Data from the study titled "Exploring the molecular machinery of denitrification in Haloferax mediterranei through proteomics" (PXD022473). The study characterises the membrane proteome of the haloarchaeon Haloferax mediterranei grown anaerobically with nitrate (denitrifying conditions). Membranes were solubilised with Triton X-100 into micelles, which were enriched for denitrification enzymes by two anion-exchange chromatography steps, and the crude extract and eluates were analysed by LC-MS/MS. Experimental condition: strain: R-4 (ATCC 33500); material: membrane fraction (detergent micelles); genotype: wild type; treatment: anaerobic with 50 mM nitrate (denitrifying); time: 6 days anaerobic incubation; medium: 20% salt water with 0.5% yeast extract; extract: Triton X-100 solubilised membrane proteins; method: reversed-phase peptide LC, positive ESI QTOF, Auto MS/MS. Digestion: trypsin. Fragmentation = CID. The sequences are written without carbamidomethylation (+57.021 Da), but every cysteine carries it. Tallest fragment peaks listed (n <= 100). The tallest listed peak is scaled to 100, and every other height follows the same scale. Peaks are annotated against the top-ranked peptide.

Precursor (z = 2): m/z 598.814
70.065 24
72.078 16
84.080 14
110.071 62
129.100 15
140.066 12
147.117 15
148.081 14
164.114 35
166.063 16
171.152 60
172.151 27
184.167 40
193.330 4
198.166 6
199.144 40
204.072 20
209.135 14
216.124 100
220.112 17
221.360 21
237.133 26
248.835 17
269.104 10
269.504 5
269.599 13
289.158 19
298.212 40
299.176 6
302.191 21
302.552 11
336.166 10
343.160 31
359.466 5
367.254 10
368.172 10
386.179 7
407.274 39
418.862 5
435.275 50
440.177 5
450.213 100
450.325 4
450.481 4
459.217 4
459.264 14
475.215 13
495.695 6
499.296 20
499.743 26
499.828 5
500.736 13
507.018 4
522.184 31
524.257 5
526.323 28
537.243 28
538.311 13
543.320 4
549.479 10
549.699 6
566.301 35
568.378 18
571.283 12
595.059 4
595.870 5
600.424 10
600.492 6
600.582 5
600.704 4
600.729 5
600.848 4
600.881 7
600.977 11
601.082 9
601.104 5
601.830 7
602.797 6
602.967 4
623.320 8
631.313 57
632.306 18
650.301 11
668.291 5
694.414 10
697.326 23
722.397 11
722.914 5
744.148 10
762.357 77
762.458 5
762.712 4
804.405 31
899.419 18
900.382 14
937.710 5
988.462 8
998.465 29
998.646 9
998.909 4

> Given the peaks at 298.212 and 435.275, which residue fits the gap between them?
The gap equals 137.063 and corresponds to histidine (H), which has a residue mass of 137.059.

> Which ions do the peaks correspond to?
289.16 -> y3, 631.31 -> y7, 762.36 -> y8, 899.42 -> y9, 450.21 -> y9++, 998.47 -> y10, 499.74 -> y10++, 199.14 -> b2, 298.21 -> b3, 435.28 -> b4, 566.30 -> b5, 722.40 -> b7, 171.15 -> a2, 407.27 -> a4, 343.16 -> internal GVGE, 368.17 -> internal VHM, 72.08 -> immonium V, 110.07 -> immonium H

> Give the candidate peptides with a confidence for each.
VVVHMGVGEGGR - 0.99

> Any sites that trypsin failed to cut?
Missed cleavages: none.